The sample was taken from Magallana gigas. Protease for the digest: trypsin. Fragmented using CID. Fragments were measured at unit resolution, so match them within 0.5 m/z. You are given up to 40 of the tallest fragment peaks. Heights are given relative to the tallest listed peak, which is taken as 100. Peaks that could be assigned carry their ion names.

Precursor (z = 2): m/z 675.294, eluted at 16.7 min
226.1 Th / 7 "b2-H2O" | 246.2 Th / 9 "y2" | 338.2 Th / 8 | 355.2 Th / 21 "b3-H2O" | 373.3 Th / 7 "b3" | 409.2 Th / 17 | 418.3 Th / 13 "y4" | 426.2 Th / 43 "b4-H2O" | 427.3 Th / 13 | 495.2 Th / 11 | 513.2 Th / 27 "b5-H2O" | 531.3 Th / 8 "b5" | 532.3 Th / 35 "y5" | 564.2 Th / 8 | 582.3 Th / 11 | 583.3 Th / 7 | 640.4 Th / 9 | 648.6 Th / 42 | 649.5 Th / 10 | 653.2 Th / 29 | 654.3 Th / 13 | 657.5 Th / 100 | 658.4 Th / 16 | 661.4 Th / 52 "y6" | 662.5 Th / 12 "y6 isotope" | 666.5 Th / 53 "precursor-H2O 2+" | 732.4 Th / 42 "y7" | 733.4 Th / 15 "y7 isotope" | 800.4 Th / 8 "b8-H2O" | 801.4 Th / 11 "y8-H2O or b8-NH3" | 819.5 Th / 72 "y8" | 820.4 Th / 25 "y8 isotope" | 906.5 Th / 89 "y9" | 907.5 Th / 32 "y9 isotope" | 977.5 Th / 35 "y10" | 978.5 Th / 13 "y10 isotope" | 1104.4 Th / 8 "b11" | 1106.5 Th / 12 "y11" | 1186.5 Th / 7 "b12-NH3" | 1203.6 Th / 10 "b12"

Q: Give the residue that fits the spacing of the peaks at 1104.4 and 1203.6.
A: Gap 99.2: valine (V), residue mass 99.1.

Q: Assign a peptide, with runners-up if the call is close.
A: ENEASSAENGDVK (99%)

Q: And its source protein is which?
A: XK-related protein (A0A8W8HPN9), residues 430 to 442; the same sequence is also encoded elsewhere (other genes: 1).

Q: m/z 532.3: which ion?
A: The peak at m/z 532.3 is y5: the last 5 residues (NGDVK), charge 1+.